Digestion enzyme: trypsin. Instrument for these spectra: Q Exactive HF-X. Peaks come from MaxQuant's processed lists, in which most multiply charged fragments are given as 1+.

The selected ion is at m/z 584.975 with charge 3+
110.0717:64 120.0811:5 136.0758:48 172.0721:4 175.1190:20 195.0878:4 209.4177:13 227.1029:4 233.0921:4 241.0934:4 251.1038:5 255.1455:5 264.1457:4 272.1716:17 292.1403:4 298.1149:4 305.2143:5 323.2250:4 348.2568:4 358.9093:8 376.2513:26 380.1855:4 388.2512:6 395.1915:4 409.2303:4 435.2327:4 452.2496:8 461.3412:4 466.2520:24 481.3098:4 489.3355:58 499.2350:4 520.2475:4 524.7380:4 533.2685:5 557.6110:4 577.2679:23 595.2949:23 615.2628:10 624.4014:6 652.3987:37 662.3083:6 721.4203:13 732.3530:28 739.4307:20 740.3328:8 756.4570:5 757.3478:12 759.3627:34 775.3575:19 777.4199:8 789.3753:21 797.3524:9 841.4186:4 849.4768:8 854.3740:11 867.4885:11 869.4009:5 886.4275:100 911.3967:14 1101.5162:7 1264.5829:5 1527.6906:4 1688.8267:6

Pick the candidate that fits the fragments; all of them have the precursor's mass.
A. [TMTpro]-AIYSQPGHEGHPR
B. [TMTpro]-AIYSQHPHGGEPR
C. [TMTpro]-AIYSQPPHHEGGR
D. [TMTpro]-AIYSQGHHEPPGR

The peptide is [TMTpro]-AIYSQPGHEGHPR (A). Ion matches (b and y): 16 for A, 10 for B, 11 for C and 9 for D.

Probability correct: 0.99
Explained peaks: imm. H 110.0717 | imm. Y 136.0758 | y1 175.1190 | int(GH) 195.0878 | int(YS-H2O) 233.0921 | int(YS) 251.1038 | y2-NH3 255.1455 | y2 272.1716 | int(PGH) 292.1403 | intact tag 305.2143 | a1 348.2568 | b1 376.2513 | y7^2+ 395.1915 | y3 409.2303 | a2 461.3412 | y4 466.2520 | b2 489.3355 | y9-NH3^2+ 499.2350 | y5 595.2949 | int(PGHEGH) 615.2628 | a3 624.4014 | b3 652.3987 | b4-H2O 721.4203 | y6 732.3530 | b4 739.4307 | y7 789.3753 | b5-H2O 849.4768 | b5 867.4885 | y8-NH3 869.4009 | y8 886.4275 | y10 1101.5162 | y11 1264.5829